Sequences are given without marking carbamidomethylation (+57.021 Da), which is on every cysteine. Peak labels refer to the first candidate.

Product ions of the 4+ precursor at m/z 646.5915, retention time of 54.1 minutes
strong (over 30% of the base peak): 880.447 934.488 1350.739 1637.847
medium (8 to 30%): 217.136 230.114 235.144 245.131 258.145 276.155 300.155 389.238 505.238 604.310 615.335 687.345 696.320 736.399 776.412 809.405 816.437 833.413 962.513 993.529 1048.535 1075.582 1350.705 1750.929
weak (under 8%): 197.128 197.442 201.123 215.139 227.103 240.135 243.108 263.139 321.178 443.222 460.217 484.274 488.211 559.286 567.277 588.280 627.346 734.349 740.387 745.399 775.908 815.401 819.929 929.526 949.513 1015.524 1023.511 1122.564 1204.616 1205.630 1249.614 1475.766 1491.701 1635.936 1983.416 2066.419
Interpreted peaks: 201.123 internal VT, 227.103 internal EP, 230.114 internal TQ, 235.144 a2, 243.108 internal GAN, 245.131 b2-H2O, 258.145 y2-H2O, 263.139 b2, 276.155 y2, 389.238 y3, 443.222 internal NVTQ, 488.211 b5-NH3, 505.238 b5, 604.310 b6, 615.335 y5, 627.346 y11 2+, 687.345 b7-H2O, 740.387 y13 2+, 775.908 y14 2+, 815.401 b8-H2O, 833.413 b8, 1015.524 b10-H2O, 1350.739 y12, 1637.847 y15, 1750.929 y16
Proposed peptide: VYGANVTQISAEPGSRPQLPEIEK
Posterior probability: 0.99
Modified residues: none | Elemental formula: C113H183N31O38 | Precursor mass error: +1.1 ppm | Share of listed intensity explained: 47% | Cleavages seen: 12 of 23 | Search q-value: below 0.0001 | Residues whose order the peaks leave open: V1-Y2, G3-N5, T7-Q8, G14-L19, P20-E21, E23-K24

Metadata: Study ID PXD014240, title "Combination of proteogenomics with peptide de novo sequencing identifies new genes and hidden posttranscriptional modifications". Species: Sordaria macrospora. The sample: strain: R19027 (wild type); genotype: wild type; genome: PRJNA391581; material: mycelium; time: 7 days; medium: BMM liquid medium; method: trypsin digestion, pH 8. Digestion protease: trypsin.